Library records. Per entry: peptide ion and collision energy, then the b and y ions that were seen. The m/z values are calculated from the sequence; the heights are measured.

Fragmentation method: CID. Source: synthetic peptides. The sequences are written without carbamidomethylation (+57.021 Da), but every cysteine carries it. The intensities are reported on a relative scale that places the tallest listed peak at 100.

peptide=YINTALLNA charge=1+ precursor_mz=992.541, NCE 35
391.198 3 b3
430.266 3 y4
492.245 3 b4
501.303 7 y5
563.282 31 b5
602.351 7 y6
676.366 85 b6
716.394 9 y7
789.451 100 b7
903.493 70 b8

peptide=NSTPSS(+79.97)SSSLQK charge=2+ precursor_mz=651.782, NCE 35
202.082 13 b2
275.171 6 y2
303.130 9 b3
388.255 3 y3
452.195 4 y8 2+
475.287 8 y4
500.721 39 y9 2+
551.245 44 y10 2+
562.320 6 y5
594.761 7 y11 2+
816.350 4 y7
903.382 7 y8
1000.435 100 y9
1028.393 1 b10
1101.482 13 y10
1156.452 2 b11

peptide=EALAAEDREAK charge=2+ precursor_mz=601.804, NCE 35
201.087 21 b2
218.150 37 y2
314.171 19 b3
347.193 2 y3
385.208 11 b4
409.704 7 y7 2+
428.712 6 b8 2+
445.222 32 y8 2+
456.245 8 b5
493.233 3 b9 2+
501.764 70 y9 2+
503.294 94 y4
528.751 3 b10 2+
537.283 37 y10 2+
585.288 11 b6
618.321 34 y5
700.315 26 b7
747.363 48 y6
818.400 90 y7
856.416 10 b8
889.437 67 y8
985.458 100 b9
1002.521 13 y9
1056.496 42 b10
1073.559 2 y10

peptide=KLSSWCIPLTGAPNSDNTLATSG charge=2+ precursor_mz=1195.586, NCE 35
602.330 3 b5
663.331 1 y7
762.360 6 b6
763.395 2 b14 2+
778.358 1 y8
865.390 1 y9
875.444 100 b7
971.970 2 b18 2+
972.497 4 b8
1028.512 8 b19 2+
1064.031 5 b20 2+
1076.485 55 y11
1085.581 24 b9
1114.554 10 b21 2+
1147.523 7 y12
1158.070 2 b22 2+
1186.629 4 b10
1204.544 3 y13
1243.650 8 b11
1305.592 14 y14
1314.688 61 b12
1418.676 1 y15
1515.729 96 y16
1525.783 4 b14
1612.815 2 b15
1628.813 5 y17
1727.842 3 b16
1788.843 2 y18
1841.885 2 b17
1942.933 2 b18